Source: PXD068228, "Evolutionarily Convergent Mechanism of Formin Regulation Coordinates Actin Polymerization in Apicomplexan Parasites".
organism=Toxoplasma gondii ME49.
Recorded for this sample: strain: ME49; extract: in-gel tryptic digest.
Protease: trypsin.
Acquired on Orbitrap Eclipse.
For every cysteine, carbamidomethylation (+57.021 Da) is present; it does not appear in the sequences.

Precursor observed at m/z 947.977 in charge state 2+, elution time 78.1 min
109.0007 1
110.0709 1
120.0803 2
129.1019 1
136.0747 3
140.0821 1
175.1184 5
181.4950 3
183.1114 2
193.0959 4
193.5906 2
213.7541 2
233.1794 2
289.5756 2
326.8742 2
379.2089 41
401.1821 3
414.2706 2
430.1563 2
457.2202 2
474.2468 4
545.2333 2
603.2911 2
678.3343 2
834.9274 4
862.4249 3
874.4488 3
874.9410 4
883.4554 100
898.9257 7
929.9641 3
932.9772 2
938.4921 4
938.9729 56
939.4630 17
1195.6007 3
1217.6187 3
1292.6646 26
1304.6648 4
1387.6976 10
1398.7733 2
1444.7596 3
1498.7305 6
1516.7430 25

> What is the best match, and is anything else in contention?
EPGYRPGSIFLSPDGFR
Assignment confidence: secure

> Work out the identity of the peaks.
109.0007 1 unassigned
110.0709 1 unassigned
120.0803 2 immonium F
129.1019 1 unassigned
136.0747 3 immonium Y
140.0821 1 unassigned
175.1184 5 y1
181.4950 3 unassigned
183.1114 2 unassigned
193.0959 4 unassigned
193.5906 2 unassigned
213.7541 2 unassigned
233.1794 2 unassigned
289.5756 2 unassigned
326.8742 2 unassigned
379.2089 41 y3
401.1821 3 unassigned
414.2706 2 unassigned
430.1563 2 unassigned
457.2202 2 unassigned
474.2468 4 int. PGYR
545.2333 2 unassigned
603.2911 2 b5
678.3343 2 unassigned
834.9274 4 y15²⁺
862.4249 3 unassigned
874.4488 3 y16-H2O²⁺
874.9410 4 y16-NH3²⁺
883.4554 100 y16²⁺
898.9257 7 unassigned
929.9641 3 unassigned
932.9772 2 unassigned
938.4921 4 unassigned
938.9729 56 p-H2O²⁺
939.4630 17 p-NH3²⁺
1195.6007 3 y11
1217.6187 3 unassigned
1292.6646 26 y12
1304.6648 4 b12
1387.6976 10 unassigned
1398.7733 2 unassigned
1444.7596 3 unassigned
1498.7305 6 b14-H2O
1516.7430 25 b14

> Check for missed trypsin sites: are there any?
Missed sites: 0.